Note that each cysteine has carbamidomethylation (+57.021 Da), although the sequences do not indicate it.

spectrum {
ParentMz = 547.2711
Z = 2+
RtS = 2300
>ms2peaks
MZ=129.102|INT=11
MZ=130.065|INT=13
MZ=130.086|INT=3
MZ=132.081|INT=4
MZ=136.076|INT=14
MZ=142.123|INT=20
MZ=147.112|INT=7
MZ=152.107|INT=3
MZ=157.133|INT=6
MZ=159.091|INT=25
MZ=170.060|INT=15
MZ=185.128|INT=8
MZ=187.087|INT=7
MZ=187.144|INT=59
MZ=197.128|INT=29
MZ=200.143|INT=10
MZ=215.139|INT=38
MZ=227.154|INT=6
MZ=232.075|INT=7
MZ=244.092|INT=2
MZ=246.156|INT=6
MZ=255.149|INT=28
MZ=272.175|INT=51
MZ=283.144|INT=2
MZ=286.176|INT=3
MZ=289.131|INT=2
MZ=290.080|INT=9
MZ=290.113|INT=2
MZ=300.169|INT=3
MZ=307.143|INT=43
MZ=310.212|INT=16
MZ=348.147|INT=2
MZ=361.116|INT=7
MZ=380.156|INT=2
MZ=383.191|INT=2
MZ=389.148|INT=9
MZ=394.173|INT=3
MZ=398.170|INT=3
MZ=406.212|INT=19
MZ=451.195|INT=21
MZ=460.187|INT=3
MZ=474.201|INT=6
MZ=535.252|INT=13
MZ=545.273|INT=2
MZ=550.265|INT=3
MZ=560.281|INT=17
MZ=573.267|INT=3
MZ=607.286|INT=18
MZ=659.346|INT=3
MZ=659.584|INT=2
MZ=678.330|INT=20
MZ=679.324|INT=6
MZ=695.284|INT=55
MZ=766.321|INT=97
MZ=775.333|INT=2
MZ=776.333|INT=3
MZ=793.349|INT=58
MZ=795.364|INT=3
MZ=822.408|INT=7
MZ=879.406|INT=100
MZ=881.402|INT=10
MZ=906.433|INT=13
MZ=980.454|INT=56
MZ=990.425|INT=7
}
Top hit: ITLACEVCK (very high, 99%)
Mods: only the fixed ones | Molecular formula: C45H80N12O15S2 | Monoisotopic mass: 1092.5308 Da | Mass error: -2.8 ppm | Bond coverage: 8 of 8 | Measured neutral mass: 1092.528 Da | Residues the ladder does not order: none
What each peak is: 129.10 = y1-H2O; 130.09 = y1-NH3; 147.11 = y1; 157.13 = int(LA-CO); 185.13 = int(LA); 187.14 = a2; 197.13 = b2-H2O; 215.14 = b2; 232.08 = int(AC); 286.18 = int(TLA); 289.13 = y2-H2O; 290.08 = int(CE); 290.11 = y2-NH3; 307.14 = y2; 310.21 = b3-H2O; 348.15 = y5^2; 361.12 = int(ACE); 389.15 = int(CEV); 406.21 = y3; 460.19 = int(ACEV); 474.20 = int(LACE); 535.25 = y4; 695.28 = y5; 766.32 = y6; 879.41 = y7; 980.45 = y8
Probably co-isolated: WIDAGVGCSK/2 at m/z 546.76, with 300.17 = b2; 394.17 = y3; 451.20 = y4; 550.27 = y5; 607.29 = y6; 793.35 = y8; 906.43 = y9

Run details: Proteins were subjected to digestion with trypsin. MS/MS on Q Exactive, fragmentation by HCD.